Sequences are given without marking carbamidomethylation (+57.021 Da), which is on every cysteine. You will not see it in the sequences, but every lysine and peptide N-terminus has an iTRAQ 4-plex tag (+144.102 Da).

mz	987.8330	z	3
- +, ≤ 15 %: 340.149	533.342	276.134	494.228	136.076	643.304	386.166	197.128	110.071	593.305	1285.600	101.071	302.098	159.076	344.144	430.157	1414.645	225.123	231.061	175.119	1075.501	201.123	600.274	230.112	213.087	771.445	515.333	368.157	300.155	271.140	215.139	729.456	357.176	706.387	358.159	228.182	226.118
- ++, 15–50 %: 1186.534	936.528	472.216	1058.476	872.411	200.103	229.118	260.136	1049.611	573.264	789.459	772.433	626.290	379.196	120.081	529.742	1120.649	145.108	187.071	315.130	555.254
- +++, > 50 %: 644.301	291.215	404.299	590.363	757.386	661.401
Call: DPDTAIDDAQVELDAQALFQAGELK - 0.99
Intensity explained: 85%
Observed mass: 2960.477 Da
Assignments: 101.071 (imm(Q)) | 120.081 (imm(F)) | 145.108 (tag ion) | 159.076 (internal DA-CO) | 187.071 (internal DA) | 200.103 (internal AQ) | 201.123 (internal ID-CO) | 213.087 (internal PD) | 229.118 (internal ID) | 231.061 (internal DD) | 260.136 (b1) | 271.140 (internal AQA) | 276.134 (internal FQ) | 291.215 (y1) | 300.155 (internal AID) | 302.098 (internal DDA) | 315.130 (internal DAQ) | 340.149 (internal ELD-H2O) | 344.144 (internal IDD) | 357.176 (internal QVE) | 358.159 (internal ELD) | 386.166 (internal DAQA) | 404.299 (y2) | 430.157 (internal DDAQ) | 472.216 (b3) | 515.333 (y3-H2O) | 533.342 (y3) | 555.254 (b4-H2O) | 573.264 (b4) | 590.363 (y4) | 626.290 (b5-H2O) | 644.301 (b5) | 661.401 (y5) | 757.386 (b6) | 771.445 (y6-H2O) | 772.433 (y6-NH3) | 789.459 (y6) | 872.411 (b7) | 936.528 (y7) | 1049.611 (y8) | 1058.476 (b9) | 1120.649 (y9) | 1186.534 (b10) | 1285.600 (b11) | 1414.645 (b12)

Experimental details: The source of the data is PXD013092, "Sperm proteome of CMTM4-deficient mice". Sample origin: Mus musculus. Recorded for this sample: material: sperm; itraq mix: Cmtm4 knockout and wild type. The digest was prepared with trypsin. Spectrometer: Q Exactive.